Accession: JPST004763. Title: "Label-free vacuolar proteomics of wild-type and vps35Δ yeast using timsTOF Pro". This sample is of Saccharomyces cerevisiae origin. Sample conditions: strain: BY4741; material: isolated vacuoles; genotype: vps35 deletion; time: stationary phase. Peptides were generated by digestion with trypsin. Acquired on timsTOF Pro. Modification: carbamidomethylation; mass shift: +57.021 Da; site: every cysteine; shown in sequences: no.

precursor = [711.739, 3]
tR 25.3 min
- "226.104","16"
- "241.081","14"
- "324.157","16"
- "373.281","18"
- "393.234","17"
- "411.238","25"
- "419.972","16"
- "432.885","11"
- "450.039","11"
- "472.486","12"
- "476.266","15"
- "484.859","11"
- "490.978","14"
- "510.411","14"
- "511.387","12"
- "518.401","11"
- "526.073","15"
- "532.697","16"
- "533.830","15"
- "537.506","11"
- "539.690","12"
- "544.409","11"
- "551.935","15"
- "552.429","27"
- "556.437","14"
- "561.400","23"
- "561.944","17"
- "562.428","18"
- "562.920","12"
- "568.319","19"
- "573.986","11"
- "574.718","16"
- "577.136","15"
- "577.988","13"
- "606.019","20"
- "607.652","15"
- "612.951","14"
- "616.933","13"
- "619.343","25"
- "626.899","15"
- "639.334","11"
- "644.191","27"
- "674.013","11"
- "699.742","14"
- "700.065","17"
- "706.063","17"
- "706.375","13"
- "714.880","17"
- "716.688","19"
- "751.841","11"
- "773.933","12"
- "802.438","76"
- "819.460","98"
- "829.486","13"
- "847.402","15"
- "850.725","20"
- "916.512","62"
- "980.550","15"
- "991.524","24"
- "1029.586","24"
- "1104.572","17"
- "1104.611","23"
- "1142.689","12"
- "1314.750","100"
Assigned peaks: 476.266 y4, 991.524 y9, 1104.611 y10 +I, 1314.750 y12 +PL, 619.343 b5, 706.375 b6 +S, 819.460 b7 +L, 916.512 b8 +P, 1029.586 b9 +L, 1142.689 b10 +I, 802.438 b7-NH3, 714.880 b13-NH3 2+, 706.063 prec-NH3 3+
Peptide candidates:
1. KVDIYSLPLISTDVLEISK (confidence 0.90)
Modified residues: none; Molecular formula: C98H165N21O31; Calculated mass: 2132.1980 Da; Protein: Nucleoporin POM152 (POM152, P39685); Species: Saccharomyces cerevisiae; Order not shown by the fragments: K1-Y5, S11-L15, E16-K19